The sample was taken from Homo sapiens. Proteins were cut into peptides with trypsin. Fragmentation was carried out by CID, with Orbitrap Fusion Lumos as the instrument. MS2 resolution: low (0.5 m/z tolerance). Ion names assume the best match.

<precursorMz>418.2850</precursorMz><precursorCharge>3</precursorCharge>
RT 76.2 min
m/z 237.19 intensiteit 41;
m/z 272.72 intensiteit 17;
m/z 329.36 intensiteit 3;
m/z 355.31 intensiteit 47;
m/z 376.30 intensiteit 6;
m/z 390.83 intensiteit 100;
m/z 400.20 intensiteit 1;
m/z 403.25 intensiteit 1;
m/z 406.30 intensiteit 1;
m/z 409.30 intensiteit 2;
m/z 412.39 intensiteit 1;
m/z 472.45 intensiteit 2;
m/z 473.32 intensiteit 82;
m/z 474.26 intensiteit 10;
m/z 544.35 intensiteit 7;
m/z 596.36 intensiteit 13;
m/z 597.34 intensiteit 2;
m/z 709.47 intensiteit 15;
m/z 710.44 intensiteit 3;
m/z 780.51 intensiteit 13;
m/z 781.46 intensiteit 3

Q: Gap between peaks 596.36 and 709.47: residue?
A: The peaks are 113.11 apart, matching leucine or isoleucine (L/I) with residue mass 113.08.

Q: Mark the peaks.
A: 376.30 (y1 +K(tmt)), 473.32 (y2 +P), 237.19 (y2(2+)), 544.35 (y3 +A), 272.72 (y3(2+)), 596.36 (b4), 709.47 (b5 +I), 355.31 (b5(2+)), 780.51 (b6 +A), 390.83 (b6(2+)), 474.26 (y2 13C), 597.34 (b4 13C), 710.44 (b5 13C), 781.46 (b6 13C)

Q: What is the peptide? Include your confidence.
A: (tmt)-VAPVIAPK(tmt)
Reliability: confident
Could also be: -

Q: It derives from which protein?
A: Msx2-interacting protein (SPEN, Q96T58), residues 2610 to 2617.

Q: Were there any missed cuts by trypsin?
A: No site was missed.

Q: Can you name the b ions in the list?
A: b4, b5 and b6.